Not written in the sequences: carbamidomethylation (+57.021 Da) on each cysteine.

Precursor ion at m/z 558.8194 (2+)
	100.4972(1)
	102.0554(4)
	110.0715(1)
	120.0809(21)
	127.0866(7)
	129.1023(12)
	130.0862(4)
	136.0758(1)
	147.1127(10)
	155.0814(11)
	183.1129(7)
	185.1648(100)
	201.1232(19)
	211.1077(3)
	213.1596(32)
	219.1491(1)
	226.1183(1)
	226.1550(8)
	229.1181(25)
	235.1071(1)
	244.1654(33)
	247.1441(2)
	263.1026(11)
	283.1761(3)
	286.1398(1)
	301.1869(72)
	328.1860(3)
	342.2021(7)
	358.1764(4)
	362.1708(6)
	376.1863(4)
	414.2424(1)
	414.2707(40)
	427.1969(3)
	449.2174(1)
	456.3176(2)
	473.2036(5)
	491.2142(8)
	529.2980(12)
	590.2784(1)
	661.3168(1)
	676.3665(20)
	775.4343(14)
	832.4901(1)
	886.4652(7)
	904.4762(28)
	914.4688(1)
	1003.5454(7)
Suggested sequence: IVEVFDIGPK, 99%
Calculated monoisotopic mass: 1115.6227 Da; Mass error: +1.4 ppm; Matched intensity: 95%; Protein's organism: Homo sapiens; Observed mass: 1115.624 Da
Assigned peaks:
	100.4972(1) <?>
	102.0554(4) <Imm-E>
	110.0715(1) <?>
	120.0809(21) <Imm-F>
	127.0866(7) <internal-GP-CO>
	129.1023(12) <y(1)-H2O>
	130.0862(4) <y(1)-NH3>
	136.0758(1) <?>
	147.1127(10) <y(1)>
	155.0814(11) <internal-GP>
	183.1129(7) <?>
	185.1648(100) <a(2)>
	201.1232(19) <internal-VE-CO>
	211.1077(3) <internal-VE-H2O>
	213.1596(32) <b(2)>
	219.1491(1) <internal-VF-CO>
	226.1183(1) <?>
	226.1550(8) <y(2)-H2O>
	229.1181(25) <internal-VE>
	235.1071(1) <internal-FD-CO>
	244.1654(33) <y(2)>
	247.1441(2) <internal-VF>
	263.1026(11) <internal-FD>
	283.1761(3) <y(3)-H2O>
	286.1398(1) <internal-DIG>
	301.1869(72) <y(3)>
	328.1860(3) <internal-VEV>
	342.2021(7) <b(3)>
	358.1764(4) <internal-EVF-H2O>
	362.1708(6) <internal-VFD>
	376.1863(4) <internal-EVF>
	414.2424(1) <?>
	414.2707(40) <y(4)>
	427.1969(3) <?>
	449.2174(1) <?>
	456.3176(2) <?>
	473.2036(5) <?>
	491.2142(8) <internal-EVFD>
	529.2980(12) <y(5)>
	590.2784(1) <?>
	661.3168(1) <?>
	676.3665(20) <y(6)>
	775.4343(14) <y(7)>
	832.4901(1) <?>
	886.4652(7) <y(8)-H2O>
	904.4762(28) <y(8)>
	914.4688(1) <?>
	1003.5454(7) <y(9)>

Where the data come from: This one is from Homo sapiens. Recorded for this sample: material: normal palmar fascia explant tissue; clinical group: normal (carpal tunnel surgery control). The proteins underwent trypsin digestion. Run on Q Exactive.